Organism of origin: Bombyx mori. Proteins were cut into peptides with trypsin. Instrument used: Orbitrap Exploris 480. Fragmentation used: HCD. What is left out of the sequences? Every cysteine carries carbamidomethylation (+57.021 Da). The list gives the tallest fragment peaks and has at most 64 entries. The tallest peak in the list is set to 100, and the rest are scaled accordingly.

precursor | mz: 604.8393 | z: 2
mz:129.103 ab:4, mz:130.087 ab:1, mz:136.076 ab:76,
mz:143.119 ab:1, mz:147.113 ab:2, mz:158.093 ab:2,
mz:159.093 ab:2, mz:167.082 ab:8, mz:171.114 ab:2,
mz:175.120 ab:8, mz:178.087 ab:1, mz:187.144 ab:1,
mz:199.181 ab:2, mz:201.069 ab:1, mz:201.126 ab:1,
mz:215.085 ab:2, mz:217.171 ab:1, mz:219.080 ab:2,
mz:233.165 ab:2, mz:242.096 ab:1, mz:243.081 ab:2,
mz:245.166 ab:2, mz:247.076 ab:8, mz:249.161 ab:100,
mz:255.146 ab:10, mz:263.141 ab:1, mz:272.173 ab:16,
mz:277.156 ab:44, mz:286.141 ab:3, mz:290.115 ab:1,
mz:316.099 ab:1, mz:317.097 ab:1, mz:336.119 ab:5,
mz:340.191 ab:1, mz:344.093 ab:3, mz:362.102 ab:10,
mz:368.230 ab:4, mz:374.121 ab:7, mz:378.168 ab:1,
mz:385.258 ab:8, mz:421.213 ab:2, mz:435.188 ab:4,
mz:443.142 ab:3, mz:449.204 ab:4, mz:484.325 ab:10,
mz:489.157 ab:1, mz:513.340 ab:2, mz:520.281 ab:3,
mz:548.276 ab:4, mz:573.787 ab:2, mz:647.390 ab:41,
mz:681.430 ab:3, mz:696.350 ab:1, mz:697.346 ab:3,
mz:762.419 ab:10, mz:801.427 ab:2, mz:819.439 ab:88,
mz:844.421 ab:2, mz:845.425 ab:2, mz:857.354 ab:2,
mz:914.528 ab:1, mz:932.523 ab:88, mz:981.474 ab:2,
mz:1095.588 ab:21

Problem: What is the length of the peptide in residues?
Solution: A total of 10 residues.

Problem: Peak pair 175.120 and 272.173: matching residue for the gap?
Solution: For a gap of 97.053, the match is proline (P), with residue mass 97.053.

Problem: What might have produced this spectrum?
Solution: IYIGDYVLPR [confident]

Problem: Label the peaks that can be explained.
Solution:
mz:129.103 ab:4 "unassigned", mz:130.087 ab:1 "unassigned", mz:136.076 ab:76 "Y immonium",
mz:143.119 ab:1 "int IG-CO", mz:147.113 ab:2 "unassigned", mz:158.093 ab:2 "y1-NH3",
mz:159.093 ab:2 "unassigned", mz:167.082 ab:8 "unassigned", mz:171.114 ab:2 "int IG",
mz:175.120 ab:8 "y1", mz:178.087 ab:1 "unassigned", mz:187.144 ab:1 "unassigned",
mz:199.181 ab:2 "unassigned", mz:201.069 ab:1 "unassigned", mz:201.126 ab:1 "unassigned",
mz:215.085 ab:2 "unassigned", mz:217.171 ab:1 "unassigned", mz:219.080 ab:2 "unassigned",
mz:233.165 ab:2 "unassigned", mz:242.096 ab:1 "unassigned", mz:243.081 ab:2 "unassigned",
mz:245.166 ab:2 "unassigned", mz:247.076 ab:8 "unassigned", mz:249.161 ab:100 "a2",
mz:255.146 ab:10 "y2-NH3", mz:263.141 ab:1 "int YV", mz:272.173 ab:16 "y2",
mz:277.156 ab:44 "b2", mz:286.141 ab:3 "int IGD", mz:290.115 ab:1 "unassigned",
mz:316.099 ab:1 "unassigned", mz:317.097 ab:1 "unassigned", mz:336.119 ab:5 "int GDY",
mz:340.191 ab:1 "unassigned", mz:344.093 ab:3 "unassigned", mz:362.102 ab:10 "unassigned",
mz:368.230 ab:4 "y3-NH3", mz:374.121 ab:7 "unassigned", mz:378.168 ab:1 "int DYV",
mz:385.258 ab:8 "y3", mz:421.213 ab:2 "unassigned", mz:435.188 ab:4 "int GDYV",
mz:443.142 ab:3 "unassigned", mz:449.204 ab:4 "int YIGD", mz:484.325 ab:10 "y4",
mz:489.157 ab:1 "unassigned", mz:513.340 ab:2 "unassigned", mz:520.281 ab:3 "unassigned",
mz:548.276 ab:4 "unassigned", mz:573.787 ab:2 "unassigned", mz:647.390 ab:41 "y5",
mz:681.430 ab:3 "unassigned", mz:696.350 ab:1 "unassigned", mz:697.346 ab:3 "unassigned",
mz:762.419 ab:10 "y6", mz:801.427 ab:2 "y7-H2O", mz:819.439 ab:88 "y7",
mz:844.421 ab:2 "unassigned", mz:845.425 ab:2 "unassigned", mz:857.354 ab:2 "unassigned",
mz:914.528 ab:1 "unassigned", mz:932.523 ab:88 "y8", mz:981.474 ab:2 "unassigned",
mz:1095.588 ab:21 "y9"

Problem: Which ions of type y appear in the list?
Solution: y1, y2, y3, y4, y5, y6, y7, y8 and y9.

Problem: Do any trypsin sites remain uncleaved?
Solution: None were missed.